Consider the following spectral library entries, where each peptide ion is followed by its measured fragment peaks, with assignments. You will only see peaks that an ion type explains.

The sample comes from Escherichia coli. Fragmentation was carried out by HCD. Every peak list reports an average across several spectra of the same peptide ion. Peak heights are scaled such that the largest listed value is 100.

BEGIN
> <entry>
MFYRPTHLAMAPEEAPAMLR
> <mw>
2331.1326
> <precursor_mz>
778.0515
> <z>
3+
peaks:
1013.508	100 [y9]
559.284	79 [b9^2+]
185.129	58 [LA internal]
157.134	58 [LA-CO internal]
467.223	45 [b7^2+]
523.765	43 [b8^2+]
453.225	28 [HLAM internal]
933.439	26 [b7]
587.333	21 [y5]
1084.544	21 [y10]
787.413	20 [y7]
658.371	19 [y6]
507.258	16 [y9^2+]
1215.585	15 [y11]
1319.638	14 [b11]
916.454	14 [y8]
624.804	13 [b10^2+]
1291.645	13 [a11]
1286.624	11 [y12]
227.103	11 [PE internal]
175.119	10 [y1]
END
Confidence: secure, 99%